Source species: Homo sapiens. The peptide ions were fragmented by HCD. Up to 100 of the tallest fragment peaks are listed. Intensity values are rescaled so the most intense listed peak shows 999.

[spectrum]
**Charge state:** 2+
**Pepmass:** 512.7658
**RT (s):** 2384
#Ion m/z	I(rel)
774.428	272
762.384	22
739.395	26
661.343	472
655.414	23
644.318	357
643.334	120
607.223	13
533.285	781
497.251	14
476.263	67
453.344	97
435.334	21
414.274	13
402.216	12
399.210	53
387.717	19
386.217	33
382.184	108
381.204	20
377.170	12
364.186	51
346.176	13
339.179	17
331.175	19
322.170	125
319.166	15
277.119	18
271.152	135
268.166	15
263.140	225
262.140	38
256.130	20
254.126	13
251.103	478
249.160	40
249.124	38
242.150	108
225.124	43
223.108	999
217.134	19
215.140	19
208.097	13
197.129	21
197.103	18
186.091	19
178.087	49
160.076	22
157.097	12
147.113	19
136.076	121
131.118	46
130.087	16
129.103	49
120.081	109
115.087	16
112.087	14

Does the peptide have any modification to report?
The answer is no.

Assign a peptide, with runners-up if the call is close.
SYIQGGRPF 99%

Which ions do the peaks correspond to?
[(263.140, "y_2"), (476.263, "y_4"), (533.285, "y_5"), (661.343, "y_6"), (331.175, "y_6++"), (774.428, "y_7"), (387.717, "y_7++"), (251.103, "b_2"), (364.186, "b_3"), (402.216, "y_3-NH3"), (644.318, "y_6-NH3"), (346.176, "b_3-H2O"), (223.108, "a_2"), (242.150, "internal IQ"), (271.152, "internal GGR"), (399.210, "internal QGGR"), (112.087, "imm(R-NH3)"), (120.081, "imm(F)"), (136.076, "imm(Y)")]

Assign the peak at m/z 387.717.
The ion at m/z 387.717 is y_7++, corresponding to the last 7 residues (IQGGRPF), charge 2+.

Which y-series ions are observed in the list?
y2, y4, y5, y6 and y7.

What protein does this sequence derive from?
Protein Wiz (WIZ, O95785), residues 1454 to 1462.